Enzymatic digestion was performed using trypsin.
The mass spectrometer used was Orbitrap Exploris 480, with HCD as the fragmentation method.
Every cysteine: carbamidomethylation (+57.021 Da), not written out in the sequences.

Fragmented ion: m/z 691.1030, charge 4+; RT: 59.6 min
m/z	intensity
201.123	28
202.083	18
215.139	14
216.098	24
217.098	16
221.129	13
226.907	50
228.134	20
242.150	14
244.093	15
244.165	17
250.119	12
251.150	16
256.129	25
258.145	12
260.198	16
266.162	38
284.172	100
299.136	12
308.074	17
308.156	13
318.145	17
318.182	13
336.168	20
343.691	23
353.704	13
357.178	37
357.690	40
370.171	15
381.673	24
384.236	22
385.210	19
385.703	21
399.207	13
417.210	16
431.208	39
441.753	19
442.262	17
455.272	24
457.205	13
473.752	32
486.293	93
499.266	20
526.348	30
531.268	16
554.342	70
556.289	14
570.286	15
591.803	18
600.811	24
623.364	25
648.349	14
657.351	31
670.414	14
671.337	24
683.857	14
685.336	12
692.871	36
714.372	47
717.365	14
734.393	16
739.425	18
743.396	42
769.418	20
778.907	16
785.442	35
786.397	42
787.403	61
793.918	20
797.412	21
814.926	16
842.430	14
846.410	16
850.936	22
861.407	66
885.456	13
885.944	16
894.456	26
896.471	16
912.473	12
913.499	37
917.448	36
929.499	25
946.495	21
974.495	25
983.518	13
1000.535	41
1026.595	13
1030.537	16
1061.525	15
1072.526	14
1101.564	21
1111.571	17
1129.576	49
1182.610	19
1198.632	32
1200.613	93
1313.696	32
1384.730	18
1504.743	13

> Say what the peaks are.
284.172: y2 +HK
739.425: y6
929.499: y7 +W(kyn)
1000.535: y8 +A
1129.576: y9 +E
1200.613: y10 +A
600.811: y10++
1313.696: y11 +I
657.351: y11++
1384.730: y12 +A
692.871: y12++
743.396: y13++ +T
793.918: y14++ +T
850.936: y15++ +N
894.456: y16++ +S
228.134: b2 +VQ
384.236: b3 +R
455.272: b4 +A
554.342: b5 +V
714.372: b6 +C
357.690: b6++
861.407: b7 +M(ox)
431.208: b7++
974.495: b8 +L
1061.525: b9 +S
531.268: b9++
266.162: y2-H2O
912.473: y7-NH3
1111.571: y9-H2O
556.289: y9-H2O++
1182.610: y10-H2O
591.803: y10-H2O++
648.349: y11-H2O++
734.393: y13-H2O++
842.430: y15-NH3++
885.456: y16-H2O++
885.944: y16-NH3++
797.412: b7-CH4SO
526.348: a5
946.495: a8
201.123: internal LS
202.083: internal SN
216.098: internal NT
308.074: internal CM(ox)
385.210: internal AIAE

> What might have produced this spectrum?
VQRAVCM(ox)LSNTTAIAEAW(kyn)ARLDHK
ID confidence: 0.90

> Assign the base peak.
The peak at m/z 284.172 is y2: the last 2 residues (HK), charge 1+.

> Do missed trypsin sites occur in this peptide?
Cleavage did not occur after R3 and R20; the total is 2.